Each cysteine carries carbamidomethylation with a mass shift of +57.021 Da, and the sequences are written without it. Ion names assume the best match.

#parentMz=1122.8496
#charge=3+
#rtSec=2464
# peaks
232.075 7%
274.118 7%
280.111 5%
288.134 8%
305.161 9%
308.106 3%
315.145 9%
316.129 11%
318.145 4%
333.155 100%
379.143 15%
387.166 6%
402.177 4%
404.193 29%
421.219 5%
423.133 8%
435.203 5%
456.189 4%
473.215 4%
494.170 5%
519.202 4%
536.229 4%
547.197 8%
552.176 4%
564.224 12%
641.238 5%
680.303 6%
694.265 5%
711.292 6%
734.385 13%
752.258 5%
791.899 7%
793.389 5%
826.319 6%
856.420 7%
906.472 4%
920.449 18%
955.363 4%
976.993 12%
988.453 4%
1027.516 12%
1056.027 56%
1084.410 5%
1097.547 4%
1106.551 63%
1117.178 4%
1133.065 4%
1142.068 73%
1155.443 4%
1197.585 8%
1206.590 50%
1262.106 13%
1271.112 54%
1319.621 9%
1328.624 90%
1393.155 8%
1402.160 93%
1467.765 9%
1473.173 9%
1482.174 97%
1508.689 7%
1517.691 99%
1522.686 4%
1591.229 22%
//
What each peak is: 680.30 (y6), 793.39 (y7 +L), 906.47 (y8 +L), 1467.77 (y12), 734.39 (y12²⁺), 791.90 (y13²⁺ +D), 856.42 (y14²⁺ +E), 920.45 (y15²⁺ +Q), 976.99 (y16²⁺ +I), 1027.52 (y17²⁺ +T), 1056.03 (y18²⁺ +G), 1106.55 (y19²⁺ +T), 1142.07 (y20²⁺ +A), 1206.59 (y21²⁺ +E), 1271.11 (y22²⁺ +E), 1328.62 (y23²⁺ +D), 1402.16 (y24²⁺ +F), 1482.17 (y25²⁺ +C), 1517.69 (y26²⁺ +A), 1591.23 (y27²⁺ +F), 333.16 (b3 +NAF), 404.19 (b4 +A), 564.22 (b5 +C), 711.29 (b6 +F), 826.32 (b7 +D), 955.36 (b8 +E), 1084.41 (b9 +E), 1155.44 (b10 +A), 1097.55 (y19-H2O²⁺), 1133.07 (y20-H2O²⁺), 1197.59 (y21-H2O²⁺), 1262.11 (y22-H2O²⁺), 1319.62 (y23-H2O²⁺), 1393.16 (y24-H2O²⁺), 1473.17 (y25-H2O²⁺), 1508.69 (y26-H2O²⁺), 315.15 (b3-H2O), 316.13 (b3-NH3), 387.17 (b4-NH3), 547.20 (b5-NH3), 694.27 (b6-NH3), 305.16 (a3), 536.23 (a5), 1117.18 (p-NH3³⁺), 232.08 (internal-AC), 280.11 (internal-CF-CO), 308.11 (internal-CF), 379.14 (internal-FAC), 423.13 (internal-CFD), 494.17 (internal-ACFD), 552.18 (internal-CFDE)
Candidate sequences:
#1 NAFACFDEEATGTIQEDYLRELLTTMGDR [0.99]
Monoisotopic mass: 3365.5180 Da | Share of listed intensity explained: 95% | Backbone bonds with an ion: 19 of 28 | Measured neutral mass: 3365.527 Da

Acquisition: Sample source (organism): Homo sapiens. Experimental condition: strain: HEK293T; material: cells; treatment: MAGED2 wild type bait; genotype: MAGED2 wild type. Proteins were subjected to digestion with trypsin. Fragmentation | HCD.